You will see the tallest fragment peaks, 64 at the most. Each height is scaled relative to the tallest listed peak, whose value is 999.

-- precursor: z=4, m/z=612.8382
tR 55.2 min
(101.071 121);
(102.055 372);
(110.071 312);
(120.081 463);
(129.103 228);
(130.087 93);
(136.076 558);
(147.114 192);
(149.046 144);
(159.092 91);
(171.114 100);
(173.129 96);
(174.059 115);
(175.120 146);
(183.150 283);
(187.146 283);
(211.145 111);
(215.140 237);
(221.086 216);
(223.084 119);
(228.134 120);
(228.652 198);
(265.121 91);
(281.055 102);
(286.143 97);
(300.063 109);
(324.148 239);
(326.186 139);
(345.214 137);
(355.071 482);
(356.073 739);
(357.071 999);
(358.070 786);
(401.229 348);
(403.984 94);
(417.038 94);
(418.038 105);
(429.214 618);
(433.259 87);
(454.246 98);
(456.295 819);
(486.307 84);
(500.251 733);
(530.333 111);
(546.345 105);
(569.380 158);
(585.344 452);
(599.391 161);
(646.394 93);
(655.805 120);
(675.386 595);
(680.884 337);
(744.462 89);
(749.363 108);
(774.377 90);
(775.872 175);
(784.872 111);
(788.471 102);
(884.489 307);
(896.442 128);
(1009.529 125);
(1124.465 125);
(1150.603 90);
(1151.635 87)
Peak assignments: 147.114: y1 +K | 345.214: y3 +PT | 530.333: y5 +GK | 215.140: y6+++ +L | 744.462: y7 +T | 1150.603: y10 +QDY | 680.884: y12++ +PL | 454.246: y12+++ | 433.259: b3 +RLY | 546.345: b4 +L | 675.386: b5 +E | 788.471: b6 +L | 1151.635: b20++ | 129.103: y1-H2O | 130.087: y1-NH3 | 884.489: b7-H2O | 101.071: imm(Q) | 102.055: imm(E) | 136.076: imm(Y)
Peptide call: RLYLELNGEPLQDYTLGKPTK 99%
PTMs: none; Chemical formula: C111H178N28O34; Calculated monoisotopic mass: 2447.3060 Da; Matched intensity: 26%; Bonds covered: 11 of 20; Species: Saccharomyces cerevisiae; Neutral mass: 2447.324 Da; Order not shown by the fragments: R1-Y3, N7-E9, P10-L11, Q12-Y14, G17-K18, P19-T20

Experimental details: The origin of the sample is Saccharomyces cerevisiae. Protease: trypsin. Peptides were fragmented with HCD.